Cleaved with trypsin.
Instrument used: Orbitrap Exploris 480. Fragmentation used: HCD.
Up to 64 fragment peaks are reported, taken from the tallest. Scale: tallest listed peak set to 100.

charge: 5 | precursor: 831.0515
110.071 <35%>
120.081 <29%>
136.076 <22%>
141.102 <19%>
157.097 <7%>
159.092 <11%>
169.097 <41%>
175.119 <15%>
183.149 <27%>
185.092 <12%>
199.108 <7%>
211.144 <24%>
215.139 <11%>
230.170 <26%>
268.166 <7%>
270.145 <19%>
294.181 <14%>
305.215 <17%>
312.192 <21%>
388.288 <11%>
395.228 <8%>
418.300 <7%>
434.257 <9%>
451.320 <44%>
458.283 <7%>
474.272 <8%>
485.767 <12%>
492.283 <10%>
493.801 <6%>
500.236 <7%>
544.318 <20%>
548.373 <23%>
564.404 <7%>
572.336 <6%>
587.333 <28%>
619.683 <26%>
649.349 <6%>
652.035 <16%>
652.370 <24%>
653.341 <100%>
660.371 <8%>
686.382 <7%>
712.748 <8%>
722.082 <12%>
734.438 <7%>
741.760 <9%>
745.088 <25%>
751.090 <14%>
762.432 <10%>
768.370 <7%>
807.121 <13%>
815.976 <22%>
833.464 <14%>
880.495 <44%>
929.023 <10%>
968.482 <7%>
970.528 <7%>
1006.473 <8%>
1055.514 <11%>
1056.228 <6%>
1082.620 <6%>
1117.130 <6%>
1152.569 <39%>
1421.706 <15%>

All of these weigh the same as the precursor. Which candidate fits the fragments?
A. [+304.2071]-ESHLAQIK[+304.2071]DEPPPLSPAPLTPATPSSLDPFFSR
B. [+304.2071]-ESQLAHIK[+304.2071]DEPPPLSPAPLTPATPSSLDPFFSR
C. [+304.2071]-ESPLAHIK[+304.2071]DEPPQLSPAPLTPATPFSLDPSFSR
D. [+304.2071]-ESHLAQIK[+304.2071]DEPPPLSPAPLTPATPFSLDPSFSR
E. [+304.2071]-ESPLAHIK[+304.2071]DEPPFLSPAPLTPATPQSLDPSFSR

Pick B, [+304.2071]-ESQLAHIK[+304.2071]DEPPPLSPAPLTPATPSSLDPFFSR.

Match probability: 99%
Peak identities: y5 653.341, b10 2+ 880.495, int PA 169.097, y10 1152.569, immonium H 110.071, immonium F 120.081, b10 3+ 587.333, int PL-CO 183.149, b11 3+ 619.683, int PL 211.144, b12 3+ isotope 652.370, b9 2+ 815.976, int PLT 312.192, b9 3+ 544.318, int PA-CO 141.102, int TPA 270.145, tag ion 305.215, b12 3+ 652.035, y13 1421.706, y1 175.119, b5 833.464, int PLT-H2O 294.181, b15 3+ 751.090, b17 3+ 807.121, b6 2+ 485.767, b14 3+ 722.082, int SP 185.092, y9 1055.514, int LT 215.139, b4 762.432, int PPPLS 492.283, b11 2+ 929.023, b1 434.257, int PPLS 395.228, y6 768.370, b6 970.528, int SP-CO 157.097, int PSSLD 500.236, y8 968.482, int TP 199.108, a4 734.438, b15-H2O 2+ 1117.130, b3 649.349, b14 2+ 1082.620